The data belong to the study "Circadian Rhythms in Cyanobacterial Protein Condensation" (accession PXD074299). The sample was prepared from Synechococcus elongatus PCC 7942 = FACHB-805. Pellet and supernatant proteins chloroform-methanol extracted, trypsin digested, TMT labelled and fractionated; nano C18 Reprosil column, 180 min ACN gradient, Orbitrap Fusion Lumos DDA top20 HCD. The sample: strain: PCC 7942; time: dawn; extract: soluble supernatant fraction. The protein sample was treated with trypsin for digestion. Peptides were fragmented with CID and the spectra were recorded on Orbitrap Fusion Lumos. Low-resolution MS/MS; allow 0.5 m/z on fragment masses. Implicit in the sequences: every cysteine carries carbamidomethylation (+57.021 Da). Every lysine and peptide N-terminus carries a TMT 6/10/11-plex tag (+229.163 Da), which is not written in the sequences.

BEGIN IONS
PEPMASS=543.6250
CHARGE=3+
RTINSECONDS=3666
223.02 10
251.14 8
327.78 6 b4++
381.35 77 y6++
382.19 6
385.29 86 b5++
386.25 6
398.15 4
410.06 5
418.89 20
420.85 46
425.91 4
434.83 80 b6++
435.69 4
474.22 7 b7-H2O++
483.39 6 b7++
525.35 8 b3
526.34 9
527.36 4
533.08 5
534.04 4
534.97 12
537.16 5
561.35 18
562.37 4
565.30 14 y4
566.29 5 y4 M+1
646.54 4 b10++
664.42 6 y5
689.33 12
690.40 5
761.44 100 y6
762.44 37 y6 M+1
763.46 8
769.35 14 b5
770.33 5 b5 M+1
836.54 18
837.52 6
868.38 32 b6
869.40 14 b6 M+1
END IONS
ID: HSAEDVPVNIYR, probability 99%
Modified residues: only the fixed ones; Calculated mass: 1627.8521 Da; Precursor mass error: +0.7 ppm; Share of listed intensity explained: 69%; Cleavages seen: 7 of 11; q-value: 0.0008